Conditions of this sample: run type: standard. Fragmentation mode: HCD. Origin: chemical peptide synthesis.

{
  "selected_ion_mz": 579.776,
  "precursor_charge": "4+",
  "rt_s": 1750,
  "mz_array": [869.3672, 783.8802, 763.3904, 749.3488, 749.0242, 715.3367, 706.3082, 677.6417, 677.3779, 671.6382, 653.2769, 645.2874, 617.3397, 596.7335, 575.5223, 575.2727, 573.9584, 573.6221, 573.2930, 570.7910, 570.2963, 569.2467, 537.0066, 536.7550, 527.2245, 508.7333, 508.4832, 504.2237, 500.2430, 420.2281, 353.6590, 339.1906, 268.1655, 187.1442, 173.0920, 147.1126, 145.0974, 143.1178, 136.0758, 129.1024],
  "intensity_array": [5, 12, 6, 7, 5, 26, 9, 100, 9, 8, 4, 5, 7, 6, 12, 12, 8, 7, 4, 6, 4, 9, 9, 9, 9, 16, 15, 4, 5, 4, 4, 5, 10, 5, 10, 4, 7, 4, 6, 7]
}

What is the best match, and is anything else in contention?
1. ATLPYRHTAIC[Carbamidomethyl]YYHC[Carbamidomethyl]SFR	99%

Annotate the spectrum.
{"677.6417": "y(15)^3", "715.3367": "y(16)^3", "508.7333": "y(15)^4+i", "508.4832": "y(15)^4", "575.5223": "p-NH3^4", "575.2727": "p-H2O^4", "268.1655": "b(3)-H2O", "173.0920": "b(2)", "537.0066": "y(16)^4+i", "706.3082": "y(5)", "536.7550": "y(16)^4", "569.2467": "y(4)", "145.0974": "a(2)", "136.0758": "immonium Y", "596.7335": "y(8)^2", "749.0242": "y(17)^3", "645.2874": "y(14)^3", "869.3672": "y(6)", "653.2769": "y(9)^2", "353.6590": "y(5)^2", "420.2281": "b(7)^2"}